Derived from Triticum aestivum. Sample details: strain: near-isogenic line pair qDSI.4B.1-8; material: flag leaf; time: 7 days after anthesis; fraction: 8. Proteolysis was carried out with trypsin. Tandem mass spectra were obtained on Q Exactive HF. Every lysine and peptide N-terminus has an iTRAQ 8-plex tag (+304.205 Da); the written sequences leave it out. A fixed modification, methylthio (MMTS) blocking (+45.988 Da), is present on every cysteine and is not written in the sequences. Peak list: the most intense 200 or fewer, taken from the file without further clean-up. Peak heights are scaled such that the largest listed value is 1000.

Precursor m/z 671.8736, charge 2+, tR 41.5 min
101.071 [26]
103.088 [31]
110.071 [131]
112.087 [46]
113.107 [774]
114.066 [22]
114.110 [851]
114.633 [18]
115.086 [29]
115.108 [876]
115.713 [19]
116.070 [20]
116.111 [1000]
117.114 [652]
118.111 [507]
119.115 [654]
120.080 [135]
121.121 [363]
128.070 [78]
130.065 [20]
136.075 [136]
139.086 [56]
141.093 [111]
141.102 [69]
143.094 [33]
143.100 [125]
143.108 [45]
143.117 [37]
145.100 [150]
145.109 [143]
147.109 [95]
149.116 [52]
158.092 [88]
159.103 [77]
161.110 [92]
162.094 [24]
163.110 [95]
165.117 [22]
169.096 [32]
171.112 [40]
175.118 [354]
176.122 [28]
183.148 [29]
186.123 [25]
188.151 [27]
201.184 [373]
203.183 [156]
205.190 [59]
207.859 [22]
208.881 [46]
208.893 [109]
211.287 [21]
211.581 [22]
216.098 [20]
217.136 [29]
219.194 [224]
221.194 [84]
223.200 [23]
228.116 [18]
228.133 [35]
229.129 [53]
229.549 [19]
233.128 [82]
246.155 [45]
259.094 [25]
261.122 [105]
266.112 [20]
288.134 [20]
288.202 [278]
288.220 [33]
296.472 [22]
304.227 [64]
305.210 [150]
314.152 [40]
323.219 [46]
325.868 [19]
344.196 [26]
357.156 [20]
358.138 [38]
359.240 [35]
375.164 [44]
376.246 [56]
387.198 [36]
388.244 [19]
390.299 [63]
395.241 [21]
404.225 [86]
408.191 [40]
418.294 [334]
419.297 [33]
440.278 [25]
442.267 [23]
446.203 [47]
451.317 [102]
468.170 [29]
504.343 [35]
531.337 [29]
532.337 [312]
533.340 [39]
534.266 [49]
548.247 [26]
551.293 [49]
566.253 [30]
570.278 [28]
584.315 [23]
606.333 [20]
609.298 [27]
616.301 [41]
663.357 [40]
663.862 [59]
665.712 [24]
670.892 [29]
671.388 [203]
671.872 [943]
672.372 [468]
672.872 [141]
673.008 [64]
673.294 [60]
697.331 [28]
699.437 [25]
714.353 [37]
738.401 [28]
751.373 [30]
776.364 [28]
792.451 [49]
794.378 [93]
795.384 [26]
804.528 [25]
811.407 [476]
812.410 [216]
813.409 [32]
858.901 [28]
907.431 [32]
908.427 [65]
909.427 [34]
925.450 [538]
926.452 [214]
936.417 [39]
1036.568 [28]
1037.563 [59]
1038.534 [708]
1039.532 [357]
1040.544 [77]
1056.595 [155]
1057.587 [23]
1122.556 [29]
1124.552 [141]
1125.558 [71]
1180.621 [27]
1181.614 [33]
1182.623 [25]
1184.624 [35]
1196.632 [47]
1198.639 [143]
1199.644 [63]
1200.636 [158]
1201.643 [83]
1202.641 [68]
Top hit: LNPYFGTAR, 99%
Modified residues: only the fixed ones | Intensity explained: 60% | Bonds covered: 7 of 8 | Measured neutral mass: 1341.733 Da | Order not shown by the fragments: G6-T7
Ion assignments: 175.118 -> y1 | 246.155 -> y2 | 404.225 -> y4 | 551.293 -> y5 | 714.353 -> y6 | 811.407 -> y7 | 925.450 -> y8 | 418.294 -> b1 | 532.337 -> b2 | 792.451 -> b4 | 158.092 -> y1-NH3 | 229.129 -> y2-NH3 | 387.198 -> y4-NH3 | 534.266 -> y5-NH3 | 697.331 -> y6-NH3 | 794.378 -> y7-NH3 | 907.431 -> y8-H2O | 908.427 -> y8-NH3 | 390.299 -> a1 | 504.343 -> a2 | 663.357 -> p-NH3++ | 671.872 -> p++ | 375.164 -> internal NPY | 408.191 -> internal PYF | 112.087 -> imm. R-NH3 | 136.075 -> imm. Y | 305.210 -> cleaved tag | 113.107 -> tag reporter | 114.110 -> tag reporter | 115.108 -> tag reporter | 116.111 -> tag reporter | 117.114 -> tag reporter | 118.111 -> tag reporter | 119.115 -> tag reporter | 121.121 -> tag reporter | 176.122 -> y1 13C | 419.297 -> b1 13C | 533.340 -> b2 13C | 663.862 -> p-NH3++ 13C | 672.372 -> p++ 13C | 672.872 -> p++ 13C2 | 795.384 -> y7-NH3 13C | 812.410 -> y7 13C | 813.409 -> y7 13C2 | 909.427 -> y8-NH3 13C | 926.452 -> y8 13C